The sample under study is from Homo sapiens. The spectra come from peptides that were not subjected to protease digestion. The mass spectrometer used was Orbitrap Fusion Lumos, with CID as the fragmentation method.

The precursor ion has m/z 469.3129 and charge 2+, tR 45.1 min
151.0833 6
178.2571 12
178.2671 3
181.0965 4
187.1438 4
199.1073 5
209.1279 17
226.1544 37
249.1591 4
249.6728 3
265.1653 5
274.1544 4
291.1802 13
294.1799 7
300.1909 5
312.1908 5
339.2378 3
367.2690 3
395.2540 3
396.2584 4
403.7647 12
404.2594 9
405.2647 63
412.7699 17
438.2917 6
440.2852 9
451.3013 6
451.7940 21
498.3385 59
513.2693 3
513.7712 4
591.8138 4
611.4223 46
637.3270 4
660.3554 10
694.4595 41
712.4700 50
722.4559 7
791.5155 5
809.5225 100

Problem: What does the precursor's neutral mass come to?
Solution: The m/z less the proton mass (1.00728), all multiplied by 2, is 936.611 Da.

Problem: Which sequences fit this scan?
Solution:
1. KPTLPLRL [0.99]

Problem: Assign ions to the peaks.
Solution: 498.3385 y4, 249.6728 y4^2, 611.4223 y5, 712.4700 y6, 809.5225 y7, 405.2647 y7^2, 226.1544 b2, 440.2852 b4, 403.7647 b7^2, 694.4595 y6-H2O, 791.5155 y7-H2O, 396.2584 y7-H2O^2, 209.1279 b2-NH3, 395.2540 b7-NH3^2, 181.0965 int(PT-H2O), 199.1073 int(PT), 294.1799 int(PTL-H2O), 312.1908 int(PTL)